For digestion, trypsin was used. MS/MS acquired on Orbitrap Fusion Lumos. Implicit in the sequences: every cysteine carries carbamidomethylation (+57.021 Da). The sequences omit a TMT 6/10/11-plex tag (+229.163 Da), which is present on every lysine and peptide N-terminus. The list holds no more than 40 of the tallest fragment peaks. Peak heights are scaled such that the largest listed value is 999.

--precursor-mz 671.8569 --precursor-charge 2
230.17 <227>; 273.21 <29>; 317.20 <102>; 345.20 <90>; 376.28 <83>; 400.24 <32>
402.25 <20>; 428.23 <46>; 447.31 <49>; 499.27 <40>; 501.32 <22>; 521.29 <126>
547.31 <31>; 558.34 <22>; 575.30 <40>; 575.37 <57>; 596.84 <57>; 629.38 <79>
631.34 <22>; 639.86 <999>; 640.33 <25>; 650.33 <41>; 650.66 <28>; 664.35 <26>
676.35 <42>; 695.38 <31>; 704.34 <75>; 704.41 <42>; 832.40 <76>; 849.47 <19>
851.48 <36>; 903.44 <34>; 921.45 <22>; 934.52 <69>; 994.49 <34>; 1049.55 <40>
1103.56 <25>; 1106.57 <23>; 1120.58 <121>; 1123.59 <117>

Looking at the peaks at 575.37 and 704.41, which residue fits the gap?
The difference is 129.04, which corresponds to glutamate (E), residue mass 129.04.

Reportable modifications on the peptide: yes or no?
Reportable modification: yes; oxidation on M2.

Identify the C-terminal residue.
That is lysine (K).

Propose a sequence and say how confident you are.
DM(+15.99)FEQAK
ID confidence: 0.99

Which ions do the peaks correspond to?
230.17: whole tag | 317.20: a1 | 345.20: b1 | 376.28: y1 | 428.23: b2-CH4SO | 447.31: y2 | 558.34: y3-NH3 | 575.30: b3-CH4SO | 575.37: y3 | 639.86: p-CH4SO^2 | 704.34: b4-CH4SO | 704.41: y4 | 832.40: b5-CH4SO | 851.48: y5 | 903.44: b6-CH4SO | 934.52: y6-CH4SO